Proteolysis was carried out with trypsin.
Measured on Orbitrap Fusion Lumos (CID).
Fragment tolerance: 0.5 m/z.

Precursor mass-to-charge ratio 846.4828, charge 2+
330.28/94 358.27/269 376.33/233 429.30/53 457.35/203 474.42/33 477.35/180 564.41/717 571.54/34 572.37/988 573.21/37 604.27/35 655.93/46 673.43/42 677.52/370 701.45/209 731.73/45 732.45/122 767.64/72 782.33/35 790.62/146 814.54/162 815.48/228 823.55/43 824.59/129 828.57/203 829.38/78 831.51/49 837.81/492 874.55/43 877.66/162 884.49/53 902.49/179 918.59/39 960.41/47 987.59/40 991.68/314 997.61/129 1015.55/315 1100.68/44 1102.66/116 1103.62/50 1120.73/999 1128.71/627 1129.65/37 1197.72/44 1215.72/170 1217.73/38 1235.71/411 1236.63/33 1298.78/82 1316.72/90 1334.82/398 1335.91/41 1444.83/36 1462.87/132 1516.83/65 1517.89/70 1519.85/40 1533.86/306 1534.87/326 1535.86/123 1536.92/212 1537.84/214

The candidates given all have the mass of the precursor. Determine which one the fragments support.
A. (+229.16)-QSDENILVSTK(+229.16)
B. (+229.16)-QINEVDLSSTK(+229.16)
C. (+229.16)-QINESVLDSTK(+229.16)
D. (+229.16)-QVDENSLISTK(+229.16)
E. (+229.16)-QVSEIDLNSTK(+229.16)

Pick D, (+229.16)-QVDENSLISTK(+229.16). Matched b and y ions stand at 8 for A, 8 for B, 8 for C, 20 for D and 11 for E.

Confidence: almost certain, 99%
Fragment matches:
| m/z | ion |
|---|---|
| 330.28 | a1 |
| 358.27 | b1 |
| 376.33 | y1 |
| 429.30 | a2 |
| 457.35 | b2 |
| 477.35 | y2 |
| 564.41 | y3 |
| 572.37 | b3 |
| 573.21 | b3 isotope |
| 673.43 | a4 |
| 677.52 | y4 |
| 701.45 | b4 |
| 790.62 | y5 |
| 815.48 | b5 |
| 837.81 | p-H2O²⁺ |
| 874.55 | a6 |
| 877.66 | y6 |
| 884.49 | b6-H2O |
| 902.49 | b6 |
| 987.59 | a7 |
| 991.68 | y7 |
| 997.61 | b7-H2O |
| 1015.55 | b7 |
| 1100.68 | a8 |
| 1102.66 | y8-H2O |
| 1120.73 | y8 |
| 1128.71 | b8 |
| 1129.65 | b8 isotope |
| 1197.72 | b9-H2O |
| 1215.72 | b9 |
| 1217.73 | y9-H2O |
| 1235.71 | y9 |
| 1236.63 | y9 isotope |
| 1298.78 | b10-H2O |
| 1316.72 | b10 |
| 1334.82 | y10 |
| 1335.91 | y10 isotope |